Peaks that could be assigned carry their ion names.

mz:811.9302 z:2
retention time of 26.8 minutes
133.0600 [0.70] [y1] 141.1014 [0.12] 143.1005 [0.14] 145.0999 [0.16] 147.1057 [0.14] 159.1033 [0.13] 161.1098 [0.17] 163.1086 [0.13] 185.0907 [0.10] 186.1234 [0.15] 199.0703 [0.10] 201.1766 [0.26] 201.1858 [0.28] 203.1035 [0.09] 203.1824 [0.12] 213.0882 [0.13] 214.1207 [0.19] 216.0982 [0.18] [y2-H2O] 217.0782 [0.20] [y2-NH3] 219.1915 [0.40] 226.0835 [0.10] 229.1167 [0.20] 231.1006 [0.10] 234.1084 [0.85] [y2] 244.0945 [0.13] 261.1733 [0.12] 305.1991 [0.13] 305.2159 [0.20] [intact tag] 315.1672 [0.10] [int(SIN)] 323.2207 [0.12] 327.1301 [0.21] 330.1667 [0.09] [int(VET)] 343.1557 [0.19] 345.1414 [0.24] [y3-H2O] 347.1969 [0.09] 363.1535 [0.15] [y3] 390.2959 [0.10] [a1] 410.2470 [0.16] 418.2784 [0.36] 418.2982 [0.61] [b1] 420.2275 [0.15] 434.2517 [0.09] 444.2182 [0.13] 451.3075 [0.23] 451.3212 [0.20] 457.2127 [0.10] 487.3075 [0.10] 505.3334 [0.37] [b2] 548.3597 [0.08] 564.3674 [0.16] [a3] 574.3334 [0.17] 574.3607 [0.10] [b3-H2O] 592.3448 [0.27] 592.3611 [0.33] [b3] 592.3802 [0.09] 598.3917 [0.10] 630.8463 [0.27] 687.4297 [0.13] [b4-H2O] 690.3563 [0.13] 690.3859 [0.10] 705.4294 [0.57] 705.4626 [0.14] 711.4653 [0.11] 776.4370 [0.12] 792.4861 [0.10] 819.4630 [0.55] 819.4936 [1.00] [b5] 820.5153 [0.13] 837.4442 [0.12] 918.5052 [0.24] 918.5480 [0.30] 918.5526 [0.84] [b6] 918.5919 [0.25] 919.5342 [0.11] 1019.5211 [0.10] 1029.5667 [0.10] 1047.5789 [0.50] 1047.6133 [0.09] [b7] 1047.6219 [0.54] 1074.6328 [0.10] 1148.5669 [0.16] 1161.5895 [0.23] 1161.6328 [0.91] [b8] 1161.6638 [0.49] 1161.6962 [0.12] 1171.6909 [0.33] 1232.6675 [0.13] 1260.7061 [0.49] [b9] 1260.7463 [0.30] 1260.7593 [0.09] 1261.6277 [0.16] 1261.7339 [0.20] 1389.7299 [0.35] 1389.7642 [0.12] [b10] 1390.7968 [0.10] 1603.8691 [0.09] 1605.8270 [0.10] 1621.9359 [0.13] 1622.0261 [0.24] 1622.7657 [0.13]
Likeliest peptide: [iTRAQ8plex]-LSSINVENVETN
Confidence: 99%
Mods: an iTRAQ 8-plex tag on the N-terminus
Formula: C61[13C]7H115N18[15N]O26
Calculated monoisotopic mass: 1621.8466 Da
Precursor error: -0.5 ppm
Bonds covered: 10 of 11
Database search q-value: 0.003
Taxon: Arachis hypogaea
Cleavage: one end was not made by the enzyme
Order taken from the database: I4-N5

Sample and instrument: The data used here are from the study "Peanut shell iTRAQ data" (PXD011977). Organism: Arachis hypogaea. Experimental condition: run type: fraction series; material: shell; extract: high-pH reversed-phase peptide fraction; itraq channels: mixed treatment conditions. Proteins were subjected to digestion with trypsin. The measurements were made on TripleTOF 5600.